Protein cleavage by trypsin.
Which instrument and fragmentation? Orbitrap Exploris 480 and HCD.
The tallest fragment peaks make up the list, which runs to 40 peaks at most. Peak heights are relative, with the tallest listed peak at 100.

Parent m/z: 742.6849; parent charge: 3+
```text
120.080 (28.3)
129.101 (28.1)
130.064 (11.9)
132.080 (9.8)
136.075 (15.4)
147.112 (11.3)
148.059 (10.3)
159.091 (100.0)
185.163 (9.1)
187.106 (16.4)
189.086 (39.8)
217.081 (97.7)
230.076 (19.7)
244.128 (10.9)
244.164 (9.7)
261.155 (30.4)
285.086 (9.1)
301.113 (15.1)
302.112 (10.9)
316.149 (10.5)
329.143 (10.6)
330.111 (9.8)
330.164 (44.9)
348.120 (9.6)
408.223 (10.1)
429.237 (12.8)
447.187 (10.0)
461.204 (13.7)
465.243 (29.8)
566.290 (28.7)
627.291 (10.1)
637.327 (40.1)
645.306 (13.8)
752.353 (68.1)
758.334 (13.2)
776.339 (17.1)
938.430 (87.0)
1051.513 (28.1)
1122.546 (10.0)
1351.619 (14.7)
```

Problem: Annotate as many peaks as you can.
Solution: 147.112: y1, 261.155: y2, 408.223: y3, 465.243: y4, 566.290: y5, 637.327: y6, 752.353: y7, 938.430: y8, 1051.513: y9, 1122.546: y10, 1351.619: y12, 217.081: b2, 330.164: b3, 645.306: b6, 776.339: b7, 129.101: y1-H2O, 244.128: y2-NH3, 461.204: y8-NH3^2, 627.291: b6-H2O, 758.334: b7-H2O, 189.086: a2, 230.076: internal-ND, 301.113: internal-NDA, 302.112: internal-WD, 316.149: internal-VDT, 329.143: internal-VND, 330.111: internal-DTM-H2O, 348.120: internal-DTM, 447.187: internal-VDTM, 120.080: Imm-F, 159.091: Imm-W

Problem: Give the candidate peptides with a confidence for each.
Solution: SELVDTMVNDALWDATGFNK [99%]

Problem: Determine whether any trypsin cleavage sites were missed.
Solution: Missed sites: 0.